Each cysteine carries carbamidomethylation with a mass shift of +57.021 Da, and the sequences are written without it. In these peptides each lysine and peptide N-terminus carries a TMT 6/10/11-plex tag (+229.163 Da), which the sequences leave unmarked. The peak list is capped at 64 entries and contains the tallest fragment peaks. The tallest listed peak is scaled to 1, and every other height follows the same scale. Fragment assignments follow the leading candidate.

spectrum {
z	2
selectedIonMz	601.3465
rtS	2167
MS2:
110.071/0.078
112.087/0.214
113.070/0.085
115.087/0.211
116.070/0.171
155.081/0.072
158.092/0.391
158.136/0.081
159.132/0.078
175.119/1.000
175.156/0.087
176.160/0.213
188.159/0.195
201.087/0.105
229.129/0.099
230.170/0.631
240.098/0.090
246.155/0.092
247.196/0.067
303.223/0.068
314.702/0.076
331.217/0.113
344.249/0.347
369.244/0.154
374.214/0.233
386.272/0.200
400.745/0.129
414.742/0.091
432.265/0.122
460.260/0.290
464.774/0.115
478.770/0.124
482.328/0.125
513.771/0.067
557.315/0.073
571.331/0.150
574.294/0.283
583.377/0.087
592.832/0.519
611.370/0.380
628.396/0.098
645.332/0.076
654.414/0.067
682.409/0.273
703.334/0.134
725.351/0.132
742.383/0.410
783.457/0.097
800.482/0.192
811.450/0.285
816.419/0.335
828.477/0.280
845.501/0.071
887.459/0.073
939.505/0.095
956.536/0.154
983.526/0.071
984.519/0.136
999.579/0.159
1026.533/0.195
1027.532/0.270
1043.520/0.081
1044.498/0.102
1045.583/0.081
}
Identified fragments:
175.119 → y1
246.155 → y2
374.214 → y3
574.294 → y5
703.334 → y6
816.419 → y7
386.272 → b1
628.396 → b3
828.477 → b5
414.742 → b5²⁺
956.536 → b6
478.770 → b6²⁺
158.092 → y1-NH3
229.129 → y2-NH3
482.328 → b2-NH3
611.370 → b3-NH3
682.409 → b4-NH3
811.450 → b5-NH3
939.505 → b6-NH3
800.482 → a5
592.832 → parent-NH3²⁺
201.087 → int(EA)
112.087 → R-NH3 immonium
230.170 → cleaved tag
Rank 1: RLEAEQAR
Reliability: 99%
Modifications: only the fixed ones
Monoisotopic mass: 1200.6778 Da
Precursor mass error: +0.6 ppm
Matched intensity: 55%
Bond coverage: 6 of 7
Organism: Homo sapiens

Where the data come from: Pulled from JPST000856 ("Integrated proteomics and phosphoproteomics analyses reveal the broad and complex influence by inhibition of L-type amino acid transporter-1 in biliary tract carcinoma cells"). Taxon: Homo sapiens. Recorded for this sample: strain: KKU-100; material: biliary tract cancer cells; extract: whole proteome. Proteins were proteolysed with trypsin. Instrument = Q Exactive.